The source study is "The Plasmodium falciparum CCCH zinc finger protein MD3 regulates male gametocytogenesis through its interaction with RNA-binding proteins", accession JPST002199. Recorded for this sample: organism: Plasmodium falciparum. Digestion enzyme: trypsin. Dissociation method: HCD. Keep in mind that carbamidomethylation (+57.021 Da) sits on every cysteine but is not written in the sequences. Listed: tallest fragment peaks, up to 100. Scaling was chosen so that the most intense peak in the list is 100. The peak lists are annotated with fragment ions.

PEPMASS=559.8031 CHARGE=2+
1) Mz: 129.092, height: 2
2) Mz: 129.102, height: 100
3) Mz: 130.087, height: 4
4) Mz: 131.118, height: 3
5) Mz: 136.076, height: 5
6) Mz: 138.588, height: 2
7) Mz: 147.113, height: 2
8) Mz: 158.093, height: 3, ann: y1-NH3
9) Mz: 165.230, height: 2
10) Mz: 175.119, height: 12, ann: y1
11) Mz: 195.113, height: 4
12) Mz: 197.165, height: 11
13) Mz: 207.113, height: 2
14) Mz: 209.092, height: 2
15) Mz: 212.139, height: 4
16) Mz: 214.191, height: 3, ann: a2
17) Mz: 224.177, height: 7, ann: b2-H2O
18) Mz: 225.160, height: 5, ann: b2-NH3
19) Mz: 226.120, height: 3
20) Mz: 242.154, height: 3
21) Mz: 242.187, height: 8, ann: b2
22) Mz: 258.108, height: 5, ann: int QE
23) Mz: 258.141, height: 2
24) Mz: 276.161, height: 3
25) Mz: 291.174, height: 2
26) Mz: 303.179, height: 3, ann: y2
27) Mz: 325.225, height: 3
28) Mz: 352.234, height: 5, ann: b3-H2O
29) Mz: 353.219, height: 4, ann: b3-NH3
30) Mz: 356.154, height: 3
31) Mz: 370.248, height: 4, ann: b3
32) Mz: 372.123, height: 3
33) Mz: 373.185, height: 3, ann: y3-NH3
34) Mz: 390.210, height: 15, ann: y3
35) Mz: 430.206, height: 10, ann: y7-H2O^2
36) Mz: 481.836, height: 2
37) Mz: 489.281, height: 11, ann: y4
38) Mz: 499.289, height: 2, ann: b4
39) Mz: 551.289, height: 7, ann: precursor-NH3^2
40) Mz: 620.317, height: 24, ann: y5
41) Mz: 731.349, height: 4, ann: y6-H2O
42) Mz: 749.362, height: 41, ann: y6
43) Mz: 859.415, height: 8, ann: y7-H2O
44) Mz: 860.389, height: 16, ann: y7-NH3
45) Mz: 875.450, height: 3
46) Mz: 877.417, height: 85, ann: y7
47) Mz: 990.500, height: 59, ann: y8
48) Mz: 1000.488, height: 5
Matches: {"KLQEMVSQR": 0.99}
Molecular formula: C46H83N15O15S; Calculated mass: 1117.5914 Da; Mass error: +0.2 ppm; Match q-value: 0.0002; Neutral mass: 1117.592 Da